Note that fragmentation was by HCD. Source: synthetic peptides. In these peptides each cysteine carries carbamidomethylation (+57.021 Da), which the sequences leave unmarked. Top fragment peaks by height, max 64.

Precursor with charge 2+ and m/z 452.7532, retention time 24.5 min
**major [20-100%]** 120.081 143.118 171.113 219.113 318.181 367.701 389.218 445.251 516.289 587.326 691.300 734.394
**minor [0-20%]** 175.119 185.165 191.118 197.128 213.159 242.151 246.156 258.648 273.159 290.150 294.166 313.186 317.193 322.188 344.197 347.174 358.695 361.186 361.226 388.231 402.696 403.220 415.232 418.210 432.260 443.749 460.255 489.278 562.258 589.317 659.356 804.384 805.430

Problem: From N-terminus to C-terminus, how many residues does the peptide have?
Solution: A total of 10 residues.

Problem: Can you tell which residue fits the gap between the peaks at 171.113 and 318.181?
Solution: The distance between the peaks is 147.068, which fits the residue mass of phenylalanine (F), 147.068.

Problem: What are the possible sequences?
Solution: VAFAAGAAAR (prob. 99%)

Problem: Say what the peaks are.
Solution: 516.289 is y6, 445.251 is y5, 367.701 is y8(2+), 734.394 is y8, 587.326 is y7, 171.113 is b2, 318.181 is b3, 143.118 is a2, 219.113 is internal-AF, 120.081 is imm(F), 389.218 is b4, 805.430 is y9, 460.255 is b5, 290.150 is internal-AFA, 361.186 is internal-AFAA, 388.231 is y4, 432.260 is a5, 191.118 is internal-AF-CO, 317.193 is y3, 361.226 is a4, 403.220 is y9(2+), 443.749 is prec-H2O(2+), 246.156 is y2, 175.119 is y1, 659.356 is b8, 258.648 is y6(2+), 294.166 is y7(2+)

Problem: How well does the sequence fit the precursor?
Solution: The calculated m/z equals 452.7536; accordingly, the error equals -0.9 ppm.

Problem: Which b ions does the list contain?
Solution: b2, b3, b4, b5 and b8.

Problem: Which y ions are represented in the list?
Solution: y1, y2, y3, y4, y5, y6, y7, y8 and y9.